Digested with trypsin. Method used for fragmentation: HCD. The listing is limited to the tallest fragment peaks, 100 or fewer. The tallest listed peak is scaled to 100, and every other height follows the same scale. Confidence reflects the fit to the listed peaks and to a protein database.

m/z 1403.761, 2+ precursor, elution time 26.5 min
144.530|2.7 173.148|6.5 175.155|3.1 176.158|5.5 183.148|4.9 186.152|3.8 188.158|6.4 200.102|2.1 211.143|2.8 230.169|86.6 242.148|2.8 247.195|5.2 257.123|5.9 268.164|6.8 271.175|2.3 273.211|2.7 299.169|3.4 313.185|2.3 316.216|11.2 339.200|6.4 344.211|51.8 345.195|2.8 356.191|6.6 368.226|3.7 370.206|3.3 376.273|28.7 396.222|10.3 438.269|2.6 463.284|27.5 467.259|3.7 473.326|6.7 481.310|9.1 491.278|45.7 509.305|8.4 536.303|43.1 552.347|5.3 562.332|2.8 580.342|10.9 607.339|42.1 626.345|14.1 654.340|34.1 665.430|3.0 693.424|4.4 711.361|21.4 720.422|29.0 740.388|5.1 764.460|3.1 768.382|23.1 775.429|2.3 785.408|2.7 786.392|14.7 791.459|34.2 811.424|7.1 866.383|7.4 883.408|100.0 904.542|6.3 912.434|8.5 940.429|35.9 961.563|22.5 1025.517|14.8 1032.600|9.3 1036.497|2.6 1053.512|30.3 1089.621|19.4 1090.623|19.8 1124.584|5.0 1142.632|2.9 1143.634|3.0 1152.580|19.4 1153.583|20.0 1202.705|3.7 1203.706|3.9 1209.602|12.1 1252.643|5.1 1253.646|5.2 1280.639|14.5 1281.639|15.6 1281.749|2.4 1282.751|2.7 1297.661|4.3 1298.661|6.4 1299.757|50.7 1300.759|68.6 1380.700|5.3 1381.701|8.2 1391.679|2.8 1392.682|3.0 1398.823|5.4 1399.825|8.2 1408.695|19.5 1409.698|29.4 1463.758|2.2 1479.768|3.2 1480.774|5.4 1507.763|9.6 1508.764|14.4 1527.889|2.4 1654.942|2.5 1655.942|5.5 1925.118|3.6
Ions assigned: 376.273: y1 +K[+229.1629]; 536.303: y2 +C[+57.0215]; 607.339: y3 +A; 720.422: y4 +L; 791.459: y5 +A; 904.542: y6 +I; 961.563: y7 +G; 1032.600: y8 +A; 1089.621: y9 +G; 1202.705: y10 +L; 1299.757: y11 +P; 1398.823: y12 +V; 1654.942: y15 +GAQ; 344.211: b1 +[+229.1629]-N; 491.278: b2 +F; 654.340: b3 +Y; 711.361: b4 +G; 768.382: b5 +G; 883.408: b6 +N[+0.9840]; 940.429: b7 +G; 1053.512: b8 +I; 1152.580: b9 +V; 1209.602: b10 +G; 1280.639: b11 +A; 1408.695: b12 +Q; 1507.763: b13 +V; 866.383: b6-NH3; 1391.679: b12-NH3; 316.216: a1; 463.284: a2; 626.345: a3; 740.388: a5; 912.434: a7; 1025.517: a8; 1124.584: a9; 1252.643: a11; 1380.700: a12; 1479.768: a13; 183.148: int PL-CO; 200.102: int AQ; 211.143: int PL; 242.148: int LGA; 257.123: int GAQ; 268.164: int PLG; 299.169: int AQV; 313.185: int AGIA; 339.200: int PLGA; 356.191: int VGAQ; 396.222: int AQVP; 438.269: int QVPL; 509.305: int PLGAGI; 230.169: cleaved tag; 1090.623: y9 M+1; 1153.583: b9 M+1; 1203.706: y10 M+1; 1253.646: a11 M+1; 1281.639: b11 M+1; 1300.759: y11 M+1; 1381.701: a12 M+1; 1392.682: b12-NH3 M+1; 1399.825: y12 M+1; 1409.698: b12 M+1; 1480.774: a13 M+1; 1508.764: b13 M+1
Top candidate: [+229.1629]-NFYGGN[+0.9840]GIVGAQVPLGAGIALAC[+57.0215]K[+229.1629] (confidence 0.99)
Elemental formula: C121[13C]8H206N30[15N]2O35S
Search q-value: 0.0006
Neutral mass: 2805.507 Da